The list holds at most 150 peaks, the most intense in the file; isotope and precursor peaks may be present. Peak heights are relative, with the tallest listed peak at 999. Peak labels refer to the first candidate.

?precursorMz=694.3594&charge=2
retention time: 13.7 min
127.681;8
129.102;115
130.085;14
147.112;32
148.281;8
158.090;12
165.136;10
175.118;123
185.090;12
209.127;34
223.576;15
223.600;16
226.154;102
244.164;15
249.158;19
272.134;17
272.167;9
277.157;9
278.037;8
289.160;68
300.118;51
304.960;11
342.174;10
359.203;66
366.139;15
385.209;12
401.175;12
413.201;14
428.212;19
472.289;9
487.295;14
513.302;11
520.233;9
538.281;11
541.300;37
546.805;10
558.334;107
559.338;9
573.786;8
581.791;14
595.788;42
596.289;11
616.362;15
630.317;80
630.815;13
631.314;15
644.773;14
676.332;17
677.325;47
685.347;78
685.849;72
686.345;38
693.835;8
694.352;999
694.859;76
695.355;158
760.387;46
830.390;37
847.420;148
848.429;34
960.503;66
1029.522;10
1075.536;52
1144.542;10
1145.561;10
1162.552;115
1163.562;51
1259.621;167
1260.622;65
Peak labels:
- 175.118: y1 +R
- 359.203: y3 +PS
- 487.295: y4 +K
- 558.334: y5 +A
- 760.387: y7 +SD
- 847.420: y8 +S
- 960.503: y9 +I
- 1075.536: y10 +D
- 538.281: y10²⁺
- 1162.552: y11 +S
- 581.791: y11²⁺
- 1259.621: y12 +P
- 630.317: y12²⁺
- 226.154: b2 +KP
- 428.212: b4 +SD
- 541.300: b5 +I
- 830.390: b8 +SSD
- 1029.522: b10 +AK
- 158.090: y1-NH3
- 342.174: y3-NH3
- 1144.542: y11-H2O
- 1145.561: y11-NH3
- 209.127: b2-NH3
- 513.302: a5
- 685.347: precursor-H2O²⁺
- 185.090: internal PS
- 300.118: internal PSD
- 413.201: internal PSDI
- 559.338: y5 iso1
- 630.815: y12²⁺ iso1
- 631.314: y12²⁺ iso2
- 685.849: precursor-H2O²⁺ iso1
- 686.345: precursor-H2O²⁺ iso2
- 848.429: y8 iso1
- 1163.562: y11 iso1
- 1260.622: y12 iso1
Call: KPSDISSDAKPSR
Confidence: 0.99
Elemental formula: C57H98N18O22
Theoretical neutral mass: 1386.7103 Da
Backbone bonds with an ion: 10 of 12
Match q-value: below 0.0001
Protein match: Papillary Renal Cell carcinoma (Translocation-associated) (Prcc, Q9EQC8)
Residues: 207-219
Species: Mus musculus
Neutral mass: 1386.704 Da
Stretches of unproven order: S7-D8, P11-S12

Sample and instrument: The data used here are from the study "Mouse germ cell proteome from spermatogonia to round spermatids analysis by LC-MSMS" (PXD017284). Material from Mus musculus was analysed. Enzyme: trypsin. Fragmentation was carried out by HCD, with Q Exactive HF as the instrument.